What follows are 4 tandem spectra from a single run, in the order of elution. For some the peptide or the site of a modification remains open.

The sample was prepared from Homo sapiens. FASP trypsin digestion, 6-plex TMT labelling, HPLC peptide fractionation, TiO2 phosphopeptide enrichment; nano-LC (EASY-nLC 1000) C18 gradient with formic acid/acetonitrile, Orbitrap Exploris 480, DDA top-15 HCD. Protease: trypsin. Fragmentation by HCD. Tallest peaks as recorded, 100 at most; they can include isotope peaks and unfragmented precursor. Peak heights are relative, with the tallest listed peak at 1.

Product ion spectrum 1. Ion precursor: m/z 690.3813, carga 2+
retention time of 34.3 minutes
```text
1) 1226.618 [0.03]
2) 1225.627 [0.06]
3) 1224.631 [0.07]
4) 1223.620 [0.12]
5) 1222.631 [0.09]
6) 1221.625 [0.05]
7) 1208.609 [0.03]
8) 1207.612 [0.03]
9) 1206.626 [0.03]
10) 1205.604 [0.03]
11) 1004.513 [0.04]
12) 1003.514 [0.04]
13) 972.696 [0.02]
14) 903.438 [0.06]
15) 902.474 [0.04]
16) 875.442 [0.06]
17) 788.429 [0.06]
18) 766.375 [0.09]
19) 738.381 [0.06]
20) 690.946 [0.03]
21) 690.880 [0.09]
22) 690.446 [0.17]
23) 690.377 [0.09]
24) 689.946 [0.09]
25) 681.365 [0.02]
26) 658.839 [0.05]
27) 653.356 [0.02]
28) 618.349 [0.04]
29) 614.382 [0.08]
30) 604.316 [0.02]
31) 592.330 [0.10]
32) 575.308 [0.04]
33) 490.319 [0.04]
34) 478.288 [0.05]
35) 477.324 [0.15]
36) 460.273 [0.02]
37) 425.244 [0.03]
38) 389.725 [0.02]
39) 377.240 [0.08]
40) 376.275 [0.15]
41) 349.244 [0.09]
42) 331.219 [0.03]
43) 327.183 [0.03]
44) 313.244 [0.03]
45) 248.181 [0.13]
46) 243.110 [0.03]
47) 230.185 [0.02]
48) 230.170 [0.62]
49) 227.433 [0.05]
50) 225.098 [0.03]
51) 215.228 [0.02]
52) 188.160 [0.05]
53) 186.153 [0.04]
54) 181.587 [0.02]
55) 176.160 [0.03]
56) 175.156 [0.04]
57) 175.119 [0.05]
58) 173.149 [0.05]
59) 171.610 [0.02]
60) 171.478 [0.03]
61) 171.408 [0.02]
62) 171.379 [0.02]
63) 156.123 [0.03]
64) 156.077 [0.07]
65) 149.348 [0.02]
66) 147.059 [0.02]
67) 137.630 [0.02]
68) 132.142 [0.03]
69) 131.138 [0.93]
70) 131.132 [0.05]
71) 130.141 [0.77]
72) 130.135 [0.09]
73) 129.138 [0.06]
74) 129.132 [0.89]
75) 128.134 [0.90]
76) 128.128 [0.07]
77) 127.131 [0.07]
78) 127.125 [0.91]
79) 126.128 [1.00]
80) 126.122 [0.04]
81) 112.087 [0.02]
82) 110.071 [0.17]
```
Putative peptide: [+229.1629]-FTNC[+71.0371]HTK[+229.1629]
Certainty: fairly confident
Source protein: Ras GTPase-activating protein-binding protein 1 (G3BP1, Q13283)
Fragment assignments: y1 376.28 | y2 477.32 | y3 614.38 | y4 788.43 | y5 902.47 | y6 1003.51 | b1 377.24 | b2 478.29 | b3 592.33 | b4 766.38 | b5 903.44 | b2-H2O 460.27 | b3-NH3 575.31 | a1 349.24 | a4 738.38 | a5 875.44 | precursor²⁺ 690.38 | Imm-H 110.07 | tag ion 230.17 | tag reporter 126.12 | tag reporter 126.13 | tag reporter 127.13 | tag reporter 127.13 | tag reporter 128.13 | tag reporter 128.13 | tag reporter 129.13 | tag reporter 129.14 | tag reporter 130.14 | tag reporter 130.14 | tag reporter 131.13 | tag reporter 131.14 | tag reporter isotope 132.14 | precursor²⁺ isotope 690.88 | y6 isotope 1004.51

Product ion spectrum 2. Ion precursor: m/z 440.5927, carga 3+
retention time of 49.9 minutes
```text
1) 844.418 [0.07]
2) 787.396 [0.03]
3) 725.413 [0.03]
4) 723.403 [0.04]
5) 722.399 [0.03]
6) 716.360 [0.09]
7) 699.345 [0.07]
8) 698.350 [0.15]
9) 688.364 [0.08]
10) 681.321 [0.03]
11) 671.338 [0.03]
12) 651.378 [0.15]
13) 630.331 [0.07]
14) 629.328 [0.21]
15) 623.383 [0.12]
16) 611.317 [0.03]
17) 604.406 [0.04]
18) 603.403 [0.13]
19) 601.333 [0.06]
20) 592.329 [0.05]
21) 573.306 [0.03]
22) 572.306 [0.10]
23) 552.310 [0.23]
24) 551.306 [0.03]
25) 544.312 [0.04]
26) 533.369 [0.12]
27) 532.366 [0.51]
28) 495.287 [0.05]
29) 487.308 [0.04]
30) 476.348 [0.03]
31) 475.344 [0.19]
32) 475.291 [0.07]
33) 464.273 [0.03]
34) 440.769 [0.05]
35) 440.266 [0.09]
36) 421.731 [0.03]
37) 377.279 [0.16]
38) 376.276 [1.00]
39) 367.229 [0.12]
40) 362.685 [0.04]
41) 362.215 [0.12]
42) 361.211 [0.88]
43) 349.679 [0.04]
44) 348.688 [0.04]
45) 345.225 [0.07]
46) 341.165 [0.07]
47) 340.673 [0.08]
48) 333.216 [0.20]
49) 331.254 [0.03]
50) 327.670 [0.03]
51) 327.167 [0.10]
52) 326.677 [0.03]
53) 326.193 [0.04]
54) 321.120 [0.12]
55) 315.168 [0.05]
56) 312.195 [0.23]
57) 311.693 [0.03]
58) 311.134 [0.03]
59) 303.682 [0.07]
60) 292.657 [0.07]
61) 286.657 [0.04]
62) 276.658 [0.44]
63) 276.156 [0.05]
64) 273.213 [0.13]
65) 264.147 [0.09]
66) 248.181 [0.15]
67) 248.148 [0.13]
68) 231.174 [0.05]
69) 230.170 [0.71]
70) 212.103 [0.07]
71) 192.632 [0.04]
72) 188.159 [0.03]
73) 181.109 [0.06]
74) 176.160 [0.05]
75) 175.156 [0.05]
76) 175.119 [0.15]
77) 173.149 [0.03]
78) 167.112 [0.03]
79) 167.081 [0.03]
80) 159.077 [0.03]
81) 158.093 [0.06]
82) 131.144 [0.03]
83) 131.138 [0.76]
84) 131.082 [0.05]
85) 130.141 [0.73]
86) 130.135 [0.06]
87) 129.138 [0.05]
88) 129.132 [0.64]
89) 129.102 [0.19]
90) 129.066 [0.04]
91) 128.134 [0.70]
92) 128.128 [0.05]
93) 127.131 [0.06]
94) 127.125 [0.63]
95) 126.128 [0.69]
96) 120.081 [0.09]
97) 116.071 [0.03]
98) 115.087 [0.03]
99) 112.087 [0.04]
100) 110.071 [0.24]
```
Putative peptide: [+229.1629]-MPNGSAGVK[+229.1629] selected as M+1
Certainty: confident
Calculated mass: 1317.7481 Da
Source protein: Heat shock 70 kDa protein 4L (HSPA4L, O95757)
Fragment assignments: y1 376.28 | y2 475.34 | y3 532.37 | y4 603.40 | b1 361.21 | b3 572.31 | b4 629.33 | b5 716.36 | b6 787.40 | b7 844.42 | b4-H2O 611.32 | b5-H2O 698.35 | a1 333.22 | a3 544.31 | a4 601.33 | a5 688.36 | int. SAGV 315.17 | tag ion 230.17 | tag reporter 126.13 | tag reporter 127.13 | tag reporter 127.13 | tag reporter 128.13 | tag reporter 128.13 | tag reporter 129.13 | tag reporter 129.14 | tag reporter 130.14 | tag reporter 130.14 | tag reporter 131.14 | tag reporter 131.14 | tag ion isotope 231.17 | b1 isotope 362.22 | y1 isotope 377.28 | y2 isotope 476.35 | y3 isotope 533.37 | b3 isotope 573.31 | y4 isotope 604.41 | b4 isotope 630.33

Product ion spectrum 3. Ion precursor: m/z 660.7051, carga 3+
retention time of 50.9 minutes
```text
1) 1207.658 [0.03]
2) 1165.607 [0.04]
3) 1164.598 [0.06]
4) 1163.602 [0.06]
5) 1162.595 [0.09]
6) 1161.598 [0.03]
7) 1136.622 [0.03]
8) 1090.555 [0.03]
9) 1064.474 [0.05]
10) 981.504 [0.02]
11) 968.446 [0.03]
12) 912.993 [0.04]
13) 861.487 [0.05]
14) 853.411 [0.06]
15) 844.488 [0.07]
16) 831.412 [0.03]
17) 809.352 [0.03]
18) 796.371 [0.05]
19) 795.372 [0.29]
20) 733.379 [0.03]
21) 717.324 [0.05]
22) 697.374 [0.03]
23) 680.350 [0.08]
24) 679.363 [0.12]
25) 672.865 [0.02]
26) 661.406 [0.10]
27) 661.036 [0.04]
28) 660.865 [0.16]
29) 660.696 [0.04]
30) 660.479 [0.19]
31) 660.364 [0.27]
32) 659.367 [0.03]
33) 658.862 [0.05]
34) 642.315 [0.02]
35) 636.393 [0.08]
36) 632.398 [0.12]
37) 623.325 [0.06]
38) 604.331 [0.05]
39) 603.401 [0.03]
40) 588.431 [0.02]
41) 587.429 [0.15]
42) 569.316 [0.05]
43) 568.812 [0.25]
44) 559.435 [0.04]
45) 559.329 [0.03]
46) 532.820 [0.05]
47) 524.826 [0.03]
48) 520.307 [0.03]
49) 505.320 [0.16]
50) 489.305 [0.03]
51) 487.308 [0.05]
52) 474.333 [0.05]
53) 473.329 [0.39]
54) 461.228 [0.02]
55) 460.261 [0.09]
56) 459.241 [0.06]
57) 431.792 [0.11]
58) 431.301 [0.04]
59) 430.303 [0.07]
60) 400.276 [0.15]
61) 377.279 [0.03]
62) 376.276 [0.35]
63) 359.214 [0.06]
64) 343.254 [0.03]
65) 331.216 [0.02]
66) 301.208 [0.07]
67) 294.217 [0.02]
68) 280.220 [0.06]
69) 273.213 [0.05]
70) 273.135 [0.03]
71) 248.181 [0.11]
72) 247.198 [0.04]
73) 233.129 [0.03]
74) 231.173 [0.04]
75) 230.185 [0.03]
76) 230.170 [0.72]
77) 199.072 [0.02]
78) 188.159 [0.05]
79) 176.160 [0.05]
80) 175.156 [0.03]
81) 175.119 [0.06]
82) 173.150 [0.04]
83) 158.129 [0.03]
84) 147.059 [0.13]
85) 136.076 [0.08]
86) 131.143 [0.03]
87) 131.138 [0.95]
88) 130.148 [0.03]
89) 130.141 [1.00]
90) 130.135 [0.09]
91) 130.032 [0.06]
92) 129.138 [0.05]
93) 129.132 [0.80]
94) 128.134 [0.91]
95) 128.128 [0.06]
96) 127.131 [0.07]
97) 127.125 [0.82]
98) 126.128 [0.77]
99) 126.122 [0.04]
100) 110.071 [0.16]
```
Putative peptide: [+229.1629]-K[+229.1629]PYC[+71.0371]N[+0.9840]AHYPK[+229.1629]
Certainty: tentative
Fragment assignments: y1 376.28 | y2 473.33 | y3 636.39 | y5 844.49 | b1 587.43 | b1²⁺ 294.22 | b5 1136.62 | b5²⁺ 568.81 | b6 1207.66 | b6²⁺ 604.33 | b7²⁺ 672.87 | a1 559.44 | Imm-H 110.07 | Imm-Y 136.08 | tag ion 230.17 | tag reporter 126.12 | tag reporter 126.13 | tag reporter 127.13 | tag reporter 127.13 | tag reporter 128.13 | tag reporter 128.13 | tag reporter 129.13 | tag reporter 129.14 | tag reporter 130.14 | tag reporter 130.14 | tag reporter 130.15 | tag reporter 131.14 | tag reporter 131.14 | tag ion isotope 231.17 | y1 isotope 377.28 | y2 isotope 474.33 | b5²⁺ isotope 569.32 | b1 isotope 588.43

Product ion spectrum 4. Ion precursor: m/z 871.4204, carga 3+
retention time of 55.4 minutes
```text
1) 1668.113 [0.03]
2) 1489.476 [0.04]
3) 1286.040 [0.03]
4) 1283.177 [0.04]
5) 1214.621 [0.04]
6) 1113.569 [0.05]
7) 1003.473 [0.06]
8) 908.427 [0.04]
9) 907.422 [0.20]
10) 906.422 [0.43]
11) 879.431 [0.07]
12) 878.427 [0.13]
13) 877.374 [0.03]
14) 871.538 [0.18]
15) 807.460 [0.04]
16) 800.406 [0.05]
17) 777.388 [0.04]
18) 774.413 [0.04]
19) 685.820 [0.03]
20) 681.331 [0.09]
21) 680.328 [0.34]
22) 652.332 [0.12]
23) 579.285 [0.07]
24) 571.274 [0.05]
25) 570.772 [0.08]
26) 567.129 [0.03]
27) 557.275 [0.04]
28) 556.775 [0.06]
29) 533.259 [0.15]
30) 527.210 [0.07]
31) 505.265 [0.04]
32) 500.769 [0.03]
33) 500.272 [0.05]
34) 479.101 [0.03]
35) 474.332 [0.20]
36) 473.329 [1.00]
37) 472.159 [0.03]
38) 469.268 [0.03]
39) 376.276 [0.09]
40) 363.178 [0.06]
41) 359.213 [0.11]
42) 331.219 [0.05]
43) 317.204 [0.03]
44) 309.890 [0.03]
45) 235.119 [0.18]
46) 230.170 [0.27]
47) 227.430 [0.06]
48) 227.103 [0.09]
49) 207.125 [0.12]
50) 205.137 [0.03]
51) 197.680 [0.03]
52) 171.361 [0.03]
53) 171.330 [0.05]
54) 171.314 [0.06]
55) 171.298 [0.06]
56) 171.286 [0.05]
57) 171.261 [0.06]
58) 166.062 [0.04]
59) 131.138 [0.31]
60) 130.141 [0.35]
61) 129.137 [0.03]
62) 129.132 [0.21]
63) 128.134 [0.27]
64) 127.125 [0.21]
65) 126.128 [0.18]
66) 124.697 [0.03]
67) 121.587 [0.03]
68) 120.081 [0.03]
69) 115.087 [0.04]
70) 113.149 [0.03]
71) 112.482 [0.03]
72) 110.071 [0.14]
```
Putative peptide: [+229.1629]-EC[+71.0371]FPEPHQETGGPQGQ[+0.9840]DPK[+229.1629] selected as M+1
Certainty: leaning
Also possible: [+229.1629]-EC[+71.0371]FPEPHQETGGPQ[+0.9840]GQDPK[+229.1629] selected as M+1 (doubtful)
Fragment assignments, assuming the first: y1 376.28 | y2 473.33 | y5 774.41 | y7²⁺ 500.27 | y9 1113.57 | y10 1214.62 | b1 359.21 | b2 533.26 | b3 680.33 | b4 777.39 | b5 906.42 | b6 1003.47 | b7²⁺ 570.77 | a1 331.22 | a2 505.27 | a3 652.33 | a5 878.43 | int. PH-CO 207.13 | int. PE 227.10 | int. PH 235.12 | int. PHQ 363.18 | int. PQGQ[+0.9840]D 527.21 | Imm-H 110.07 | Imm-F 120.08 | tag ion 230.17 | tag reporter 126.13 | tag reporter 127.13 | tag reporter 128.13 | tag reporter 129.13 | tag reporter 129.14 | tag reporter 130.14 | tag reporter 131.14 | y2 isotope 474.33 | y7²⁺ isotope 500.77 | b7²⁺ isotope 571.27 | b3 isotope 681.33 | a5 isotope 879.43 | b5 isotope 907.42 | b5 2nd isotope 908.43